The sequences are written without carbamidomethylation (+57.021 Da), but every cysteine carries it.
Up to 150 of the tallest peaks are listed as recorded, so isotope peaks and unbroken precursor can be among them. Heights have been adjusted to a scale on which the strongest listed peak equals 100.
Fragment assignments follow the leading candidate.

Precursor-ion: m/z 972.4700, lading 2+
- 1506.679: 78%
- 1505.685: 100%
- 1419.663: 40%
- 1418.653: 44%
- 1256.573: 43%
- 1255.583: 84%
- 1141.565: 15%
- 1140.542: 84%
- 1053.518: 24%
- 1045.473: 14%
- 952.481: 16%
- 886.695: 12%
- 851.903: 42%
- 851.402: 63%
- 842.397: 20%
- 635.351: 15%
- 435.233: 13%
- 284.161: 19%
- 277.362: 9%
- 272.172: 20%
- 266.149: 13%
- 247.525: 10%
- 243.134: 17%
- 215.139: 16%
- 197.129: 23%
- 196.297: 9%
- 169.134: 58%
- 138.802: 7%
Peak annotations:
272.172,y_2
435.233,y_3
635.351,y_5
952.481,y_8
1053.518,y_9
1140.542,y_10
1255.583,y_11
1418.653,y_12
1505.685,y_13
851.402,y_15++
243.134,b_2
842.397,y_15-H2O++
215.139,a_2
169.134,int PV-CO
197.129,int PV
266.149,int PVS-H2O
284.161,int PVS
851.903,y_15++ 13C
1419.663,y_12 13C
1506.679,y_13 13C
Candidates: {"ELPVSYDSTSTESLYPR": 0.99}
Elemental formula: C85H130N20O32
Calculated monoisotopic mass: 1942.9160 Da
Precursor error: +4.9 ppm
Share of listed intensity explained: 87%
Bond coverage: 10 of 16
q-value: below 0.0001

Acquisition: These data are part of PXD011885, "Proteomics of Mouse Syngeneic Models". Derived from Mus musculus. Proteolysis was carried out with trypsin. Tandem mass spectra were obtained on Q Exactive by means of HCD fragmentation.